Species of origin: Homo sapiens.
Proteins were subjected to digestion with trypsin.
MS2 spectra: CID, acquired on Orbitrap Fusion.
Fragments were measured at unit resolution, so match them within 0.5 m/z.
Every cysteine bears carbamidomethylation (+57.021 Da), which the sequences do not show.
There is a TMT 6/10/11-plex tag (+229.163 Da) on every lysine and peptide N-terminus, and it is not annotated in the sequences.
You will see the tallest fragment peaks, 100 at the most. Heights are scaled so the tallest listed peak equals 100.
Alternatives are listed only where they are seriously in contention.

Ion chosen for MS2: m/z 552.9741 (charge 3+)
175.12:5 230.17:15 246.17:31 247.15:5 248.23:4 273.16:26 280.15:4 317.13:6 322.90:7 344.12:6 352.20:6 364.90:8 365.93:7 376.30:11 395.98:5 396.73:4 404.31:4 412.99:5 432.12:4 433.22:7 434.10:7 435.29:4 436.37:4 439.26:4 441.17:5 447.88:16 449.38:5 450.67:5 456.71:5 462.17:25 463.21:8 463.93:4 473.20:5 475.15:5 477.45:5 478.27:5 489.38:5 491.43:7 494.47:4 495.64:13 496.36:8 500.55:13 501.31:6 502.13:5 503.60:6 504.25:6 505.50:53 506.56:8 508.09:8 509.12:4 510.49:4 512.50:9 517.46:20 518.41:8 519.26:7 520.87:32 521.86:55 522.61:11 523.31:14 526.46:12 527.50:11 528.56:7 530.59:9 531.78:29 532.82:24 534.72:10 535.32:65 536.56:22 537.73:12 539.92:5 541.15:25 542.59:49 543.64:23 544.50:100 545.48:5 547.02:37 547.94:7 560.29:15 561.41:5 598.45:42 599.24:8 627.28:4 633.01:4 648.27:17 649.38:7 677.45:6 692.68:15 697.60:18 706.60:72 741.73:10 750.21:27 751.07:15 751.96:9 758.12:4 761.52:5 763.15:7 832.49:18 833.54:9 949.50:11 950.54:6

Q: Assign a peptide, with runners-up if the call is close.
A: KGIHDADSEAR
Conf.: 99%
Not ruled out: nothing close

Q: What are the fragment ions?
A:
y1: 175.12
y2: 246.17
y4: 462.17
y6: 648.27
b4++: 447.88
b5++: 505.50
b6++: 541.15
b7++: 598.45
b9++: 706.60
b6-H2O++: 531.78
b9-H2O++: 697.60
prec-H2O+++: 547.02
y4 iso1: 463.21
y6 iso1: 649.38

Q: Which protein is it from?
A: CLIP-associating protein 1 (CLASP1, Q7Z460), residues 493 to 503.